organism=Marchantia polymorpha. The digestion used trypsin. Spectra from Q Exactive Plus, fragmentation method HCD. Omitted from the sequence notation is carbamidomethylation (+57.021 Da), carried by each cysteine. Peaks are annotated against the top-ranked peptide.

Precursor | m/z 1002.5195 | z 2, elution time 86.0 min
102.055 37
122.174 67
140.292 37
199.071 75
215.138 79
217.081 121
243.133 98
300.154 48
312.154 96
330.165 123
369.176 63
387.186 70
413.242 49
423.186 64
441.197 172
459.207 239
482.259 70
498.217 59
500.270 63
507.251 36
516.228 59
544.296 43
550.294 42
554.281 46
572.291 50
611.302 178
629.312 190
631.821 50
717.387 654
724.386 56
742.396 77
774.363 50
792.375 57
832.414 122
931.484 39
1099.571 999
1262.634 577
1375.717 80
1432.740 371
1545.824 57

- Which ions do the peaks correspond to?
  507.25 y5 | 717.39 y7 | 832.41 y8 | 931.48 y9 | 1099.57 y11 | 550.29 y11^2 | 1262.63 y12 | 631.82 y12^2 | 1375.72 y13 | 1432.74 y14 | 1545.82 y15 | 243.13 b2 | 330.17 b3 | 459.21 b4 | 572.29 b5 | 629.31 b6 | 742.40 b7 | 312.15 b3-18 | 441.20 b4-18 | 554.28 b5-18 | 611.30 b6-18 | 724.39 b7-18 | 102.06 a1 | 215.14 a2 | 544.30 a5 | 199.07 SE-18 internal | 217.08 SE internal | 300.15 EIG internal | 387.19 SEIG internal

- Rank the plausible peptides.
  EISEIGIYPAVDPLGSTSR (confident)